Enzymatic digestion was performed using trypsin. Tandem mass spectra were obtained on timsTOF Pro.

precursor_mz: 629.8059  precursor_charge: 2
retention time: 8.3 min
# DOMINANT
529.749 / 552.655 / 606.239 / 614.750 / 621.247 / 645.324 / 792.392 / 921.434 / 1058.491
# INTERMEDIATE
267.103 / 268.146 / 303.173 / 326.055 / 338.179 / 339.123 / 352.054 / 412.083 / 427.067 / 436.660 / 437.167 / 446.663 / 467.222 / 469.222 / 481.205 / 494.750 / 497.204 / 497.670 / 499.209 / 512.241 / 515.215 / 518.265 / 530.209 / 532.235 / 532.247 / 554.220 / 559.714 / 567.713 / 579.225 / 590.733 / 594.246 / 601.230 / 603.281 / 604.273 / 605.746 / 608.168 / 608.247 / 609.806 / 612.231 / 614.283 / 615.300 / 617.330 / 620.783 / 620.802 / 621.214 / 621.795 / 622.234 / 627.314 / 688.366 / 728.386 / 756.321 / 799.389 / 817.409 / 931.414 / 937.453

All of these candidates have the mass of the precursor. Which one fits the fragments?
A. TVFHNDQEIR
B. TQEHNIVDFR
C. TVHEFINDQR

Best fit: C
The number of matched b and y ions is 2 for A, 2 for B and 10 for C.

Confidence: 99%
Annotated peaks:
m/z 303.173: y2
m/z 338.179: b3
m/z 467.222: b4
m/z 515.215: y4-NH3
m/z 529.749: y8²⁺
m/z 532.247: y4
m/z 614.283: b5
m/z 620.802: precursor-H2O²⁺
m/z 627.314: y5-H2O
m/z 645.324: y5
m/z 792.392: y6
m/z 921.434: y7
m/z 1058.491: y8